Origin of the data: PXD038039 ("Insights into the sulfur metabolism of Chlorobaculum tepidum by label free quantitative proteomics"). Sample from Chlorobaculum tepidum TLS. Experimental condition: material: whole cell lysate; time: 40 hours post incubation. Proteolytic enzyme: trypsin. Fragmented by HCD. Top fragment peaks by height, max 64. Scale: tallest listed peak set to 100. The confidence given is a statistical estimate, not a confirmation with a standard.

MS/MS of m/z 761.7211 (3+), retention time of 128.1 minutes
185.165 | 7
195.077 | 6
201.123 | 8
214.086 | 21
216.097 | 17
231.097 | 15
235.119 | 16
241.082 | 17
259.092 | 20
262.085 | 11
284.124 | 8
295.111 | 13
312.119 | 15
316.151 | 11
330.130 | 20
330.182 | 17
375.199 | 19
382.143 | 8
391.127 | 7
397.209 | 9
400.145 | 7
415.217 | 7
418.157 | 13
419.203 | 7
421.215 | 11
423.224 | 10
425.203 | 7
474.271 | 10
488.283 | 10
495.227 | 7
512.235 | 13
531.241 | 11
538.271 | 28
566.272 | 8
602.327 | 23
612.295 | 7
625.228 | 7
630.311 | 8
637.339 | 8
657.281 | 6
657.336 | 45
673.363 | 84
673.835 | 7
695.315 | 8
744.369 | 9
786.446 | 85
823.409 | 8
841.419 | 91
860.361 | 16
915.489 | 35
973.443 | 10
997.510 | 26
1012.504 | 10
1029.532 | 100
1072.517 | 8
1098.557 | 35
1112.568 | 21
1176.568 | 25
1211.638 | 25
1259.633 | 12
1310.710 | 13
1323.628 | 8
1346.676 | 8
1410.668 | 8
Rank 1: EEALSQSDIVITGVPSPHFEK
Estimated confidence: confident, 99%
Modifications: none | Formula: C101H159N25O35 | Calculated monoisotopic mass: 2282.1430 Da | Error: -0.7 ppm | From protein: Methylenetetrahydrofolate dehydrogenase (mtd, Q8KEH0) | Position in protein: 217-237 | Residues the ladder does not order: L4-D8, G13-V14, P17-H18, F19-K21
Peak identities:
185.165 | 7 "unassigned"
195.077 | 6 "unassigned"
201.123 | 8 "unassigned"
214.086 | 21 "unassigned"
216.097 | 17 "unassigned"
231.097 | 15 "a2"
235.119 | 16 "unassigned"
241.082 | 17 "b2-H2O"
259.092 | 20 "b2"
262.085 | 11 "unassigned"
284.124 | 8 "unassigned"
295.111 | 13 "unassigned"
312.119 | 15 "b3-H2O"
316.151 | 11 "internal SDI"
330.130 | 20 "b3"
330.182 | 17 "unassigned"
375.199 | 19 "unassigned"
382.143 | 8 "unassigned"
391.127 | 7 "unassigned"
397.209 | 9 "unassigned"
400.145 | 7 "unassigned"
415.217 | 7 "internal SDIV"
418.157 | 13 "internal SQSD"
419.203 | 7 "internal PSPH"
421.215 | 11 "y7 2+"
423.224 | 10 "y3"
425.203 | 7 "b4-H2O"
474.271 | 10 "unassigned"
488.283 | 10 "unassigned"
495.227 | 7 "unassigned"
512.235 | 13 "b5-H2O"
531.241 | 11 "unassigned"
538.271 | 28 "unassigned"
566.272 | 8 "internal PSPHF"
602.327 | 23 "unassigned"
612.295 | 7 "unassigned"
625.228 | 7 "unassigned"
630.311 | 8 "unassigned"
637.339 | 8 "unassigned"
657.281 | 6 "unassigned"
657.336 | 45 "y5"
673.363 | 84 "unassigned"
673.835 | 7 "unassigned"
695.315 | 8 "internal PSPHFE"
744.369 | 9 "y6"
786.446 | 85 "unassigned"
823.409 | 8 "y7-H2O"
841.419 | 91 "y7"
860.361 | 16 "b8"
915.489 | 35 "unassigned"
973.443 | 10 "b9"
997.510 | 26 "y9"
1012.504 | 10 "unassigned"
1029.532 | 100 "unassigned"
1072.517 | 8 "b10"
1098.557 | 35 "y10"
1112.568 | 21 "unassigned"
1176.568 | 25 "unassigned"
1211.638 | 25 "y11"
1259.633 | 12 "unassigned"
1310.710 | 13 "y12"
1323.628 | 8 "unassigned"
1346.676 | 8 "unassigned"
1410.668 | 8 "unassigned"
Probably co-isolated: ISFM(+15.99)NEIANIAER (2+, m/z 762.38): 201.123 b2, 375.199 y3, 488.283 y4, 495.227 b4, 602.327 y5, 673.363 y6, 786.446 y7, 915.489 y8, 1029.532 y9, 1176.568 y10, 1323.628 y11, 1410.668 y12